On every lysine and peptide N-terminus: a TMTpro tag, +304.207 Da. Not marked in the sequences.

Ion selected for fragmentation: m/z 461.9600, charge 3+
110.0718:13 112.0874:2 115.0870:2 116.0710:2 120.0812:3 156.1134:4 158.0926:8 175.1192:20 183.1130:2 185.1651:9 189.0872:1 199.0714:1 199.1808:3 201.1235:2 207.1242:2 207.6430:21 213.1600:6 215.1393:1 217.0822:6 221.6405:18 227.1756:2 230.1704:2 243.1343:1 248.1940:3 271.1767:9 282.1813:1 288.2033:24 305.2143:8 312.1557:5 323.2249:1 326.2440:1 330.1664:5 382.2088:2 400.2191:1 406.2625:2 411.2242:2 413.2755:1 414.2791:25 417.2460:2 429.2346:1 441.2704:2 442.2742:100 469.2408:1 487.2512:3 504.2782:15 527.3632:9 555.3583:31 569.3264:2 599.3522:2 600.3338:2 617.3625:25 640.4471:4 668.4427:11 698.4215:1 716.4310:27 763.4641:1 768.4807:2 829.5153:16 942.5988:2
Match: HILVLSELR, secure
Modified residues: only the fixed ones | Formula: C57[13C]7H111N15[15N]2O16 | Precursor mass error: +0.8 ppm | Explained intensity: 89% | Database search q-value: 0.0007 | Order not shown by the fragments: none
Fragment assignments: H immonium = 110.0718, R-NH3 immonium = 112.0874, y1-NH3 = 158.0926, y1 = 175.1192, internal-LS-H2O = 183.1130, internal-LV-CO = 185.1651, internal-SE-CO = 189.0872, internal-SE-H2O = 199.0714, internal-IL-CO = 199.1808, internal-LS = 201.1235, internal-LV = 213.1600, internal-EL-CO = 215.1393, internal-SE = 217.0822, b1²⁺ = 221.6405, internal-IL = 227.1756, internal-EL = 243.1343, y2-NH3 = 271.1767, y2 = 288.2033, cleaved tag = 305.2143, internal-LSE-H2O = 312.1557, internal-ILV = 326.2440, internal-LSE = 330.1664, y3-NH3 = 400.2191, internal-LVLS = 413.2755, a1 = 414.2791, y3 = 417.2460, internal-VLSE = 429.2346, b1 = 442.2742, y4-NH3 = 487.2512, y4 = 504.2782, a2 = 527.3632, b2 = 555.3583, y5-H2O = 599.3522, y5-NH3 = 600.3338, y5 = 617.3625, a3 = 640.4471, b3 = 668.4427, y6-H2O = 698.4215, y6 = 716.4310, y7 = 829.5153, y8 = 942.5988

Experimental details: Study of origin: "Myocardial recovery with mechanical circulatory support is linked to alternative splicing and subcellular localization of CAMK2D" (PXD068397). Species: Homo sapiens. Protease used: trypsin. Analysis was carried out on Q Exactive HF-X. Multiply charged fragments may be listed at their singly charged m/z, since the data were charge-deconvoluted.